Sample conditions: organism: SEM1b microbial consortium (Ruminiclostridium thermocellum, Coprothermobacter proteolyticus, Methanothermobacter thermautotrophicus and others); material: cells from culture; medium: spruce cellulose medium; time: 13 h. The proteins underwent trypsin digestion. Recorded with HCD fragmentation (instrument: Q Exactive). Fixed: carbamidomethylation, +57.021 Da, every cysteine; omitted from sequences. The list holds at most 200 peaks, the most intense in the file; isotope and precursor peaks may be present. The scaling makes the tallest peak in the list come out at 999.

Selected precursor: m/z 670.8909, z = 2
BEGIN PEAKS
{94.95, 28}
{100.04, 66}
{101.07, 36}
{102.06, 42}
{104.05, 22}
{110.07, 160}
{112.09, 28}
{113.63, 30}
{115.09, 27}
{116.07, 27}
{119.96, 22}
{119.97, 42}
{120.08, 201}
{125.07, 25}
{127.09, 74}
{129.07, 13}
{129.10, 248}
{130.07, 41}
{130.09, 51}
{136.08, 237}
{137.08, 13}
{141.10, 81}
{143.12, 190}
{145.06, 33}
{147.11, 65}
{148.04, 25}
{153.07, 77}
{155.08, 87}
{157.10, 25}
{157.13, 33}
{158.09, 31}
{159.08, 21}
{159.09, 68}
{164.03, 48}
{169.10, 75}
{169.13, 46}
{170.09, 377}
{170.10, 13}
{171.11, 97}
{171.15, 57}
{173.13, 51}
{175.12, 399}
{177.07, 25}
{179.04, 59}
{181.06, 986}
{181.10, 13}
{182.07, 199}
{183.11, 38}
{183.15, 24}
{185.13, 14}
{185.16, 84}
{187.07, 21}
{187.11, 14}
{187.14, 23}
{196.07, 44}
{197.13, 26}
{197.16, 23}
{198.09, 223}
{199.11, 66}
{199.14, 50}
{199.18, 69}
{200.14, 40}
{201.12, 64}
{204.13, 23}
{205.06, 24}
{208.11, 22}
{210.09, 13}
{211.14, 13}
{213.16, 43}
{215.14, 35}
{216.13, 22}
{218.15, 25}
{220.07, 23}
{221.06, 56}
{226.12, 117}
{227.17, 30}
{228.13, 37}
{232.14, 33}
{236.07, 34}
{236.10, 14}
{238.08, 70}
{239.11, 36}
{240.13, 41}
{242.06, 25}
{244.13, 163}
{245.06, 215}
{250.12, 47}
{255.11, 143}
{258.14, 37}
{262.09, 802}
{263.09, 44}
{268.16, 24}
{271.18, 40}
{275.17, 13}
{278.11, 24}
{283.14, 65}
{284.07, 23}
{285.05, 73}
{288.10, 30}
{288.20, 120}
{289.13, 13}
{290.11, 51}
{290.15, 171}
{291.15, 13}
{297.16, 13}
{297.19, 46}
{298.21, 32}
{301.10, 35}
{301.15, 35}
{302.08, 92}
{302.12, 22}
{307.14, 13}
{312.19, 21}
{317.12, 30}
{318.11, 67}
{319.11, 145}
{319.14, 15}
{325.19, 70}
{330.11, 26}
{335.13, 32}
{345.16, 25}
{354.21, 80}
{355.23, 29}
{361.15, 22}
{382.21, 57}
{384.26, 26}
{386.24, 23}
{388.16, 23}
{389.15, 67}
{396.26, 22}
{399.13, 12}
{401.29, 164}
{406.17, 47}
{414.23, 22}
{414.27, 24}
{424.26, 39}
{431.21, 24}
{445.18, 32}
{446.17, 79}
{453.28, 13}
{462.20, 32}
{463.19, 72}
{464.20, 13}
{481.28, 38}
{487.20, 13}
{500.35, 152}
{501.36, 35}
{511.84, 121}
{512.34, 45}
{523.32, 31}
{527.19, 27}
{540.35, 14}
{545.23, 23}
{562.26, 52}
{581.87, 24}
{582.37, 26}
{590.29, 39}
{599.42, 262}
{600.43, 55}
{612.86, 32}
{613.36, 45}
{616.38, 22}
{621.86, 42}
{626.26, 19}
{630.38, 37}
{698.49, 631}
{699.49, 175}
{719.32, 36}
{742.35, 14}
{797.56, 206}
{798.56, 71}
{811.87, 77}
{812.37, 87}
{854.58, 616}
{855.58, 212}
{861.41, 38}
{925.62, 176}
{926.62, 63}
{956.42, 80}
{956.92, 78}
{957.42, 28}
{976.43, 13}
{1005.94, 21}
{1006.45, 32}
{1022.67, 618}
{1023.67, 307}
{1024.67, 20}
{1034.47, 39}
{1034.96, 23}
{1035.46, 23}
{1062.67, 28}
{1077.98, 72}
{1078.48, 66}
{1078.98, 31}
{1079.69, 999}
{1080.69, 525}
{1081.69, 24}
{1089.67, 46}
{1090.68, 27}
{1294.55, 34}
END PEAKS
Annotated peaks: no ion series assigned
Candidate: unknown
Precursor neutral mass: 1339.767 Da